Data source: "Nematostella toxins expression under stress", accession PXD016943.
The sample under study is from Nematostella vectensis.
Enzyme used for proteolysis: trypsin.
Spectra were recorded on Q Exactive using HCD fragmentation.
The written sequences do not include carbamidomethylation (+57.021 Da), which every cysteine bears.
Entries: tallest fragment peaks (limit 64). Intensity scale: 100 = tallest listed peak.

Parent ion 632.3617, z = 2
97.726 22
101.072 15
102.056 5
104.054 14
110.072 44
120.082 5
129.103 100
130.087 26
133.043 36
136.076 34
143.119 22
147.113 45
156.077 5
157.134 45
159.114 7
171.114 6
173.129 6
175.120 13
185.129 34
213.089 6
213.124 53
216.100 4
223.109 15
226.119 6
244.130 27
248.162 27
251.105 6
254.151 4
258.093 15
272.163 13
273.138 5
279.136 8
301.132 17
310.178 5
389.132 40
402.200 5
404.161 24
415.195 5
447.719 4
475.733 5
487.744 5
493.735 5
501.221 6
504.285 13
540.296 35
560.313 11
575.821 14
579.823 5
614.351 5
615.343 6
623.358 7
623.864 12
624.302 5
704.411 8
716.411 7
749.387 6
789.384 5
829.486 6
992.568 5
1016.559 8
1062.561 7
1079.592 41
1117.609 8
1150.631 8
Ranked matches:
* LASYLRPSQTK	99%
PTMs: none
Chemical formula: C56H94N16O17
Monoisotopic mass: 1262.6983 Da
Mass error: +8.4 ppm
Bond coverage: 8 of 10
Species: Nematostella vectensis
Precursor neutral mass: 1262.709 Da
Termini: one end was not made by the enzyme
Residues the ladder does not order: P7-Q9
Fragment matches: imm. Q at 101.072, y(1)-H2O at 129.103, y(1)-NH3 at 130.087, imm. Y at 136.076, y(1) at 147.113, a(2) at 157.134, b(2) at 185.129, y(2) at 248.162, b(3)-H2O at 254.151, b(3) at 272.163, y(9)²⁺ at 540.296, y(5) at 560.313, y(10)²⁺ at 575.821, p-H2O²⁺ at 623.358, b(6) at 704.411, y(6) at 716.411, y(7) at 829.486, y(8) at 992.568, b(9) at 1016.559, y(9)-NH3 at 1062.561, y(9) at 1079.592, b(10) at 1117.609, y(10) at 1150.631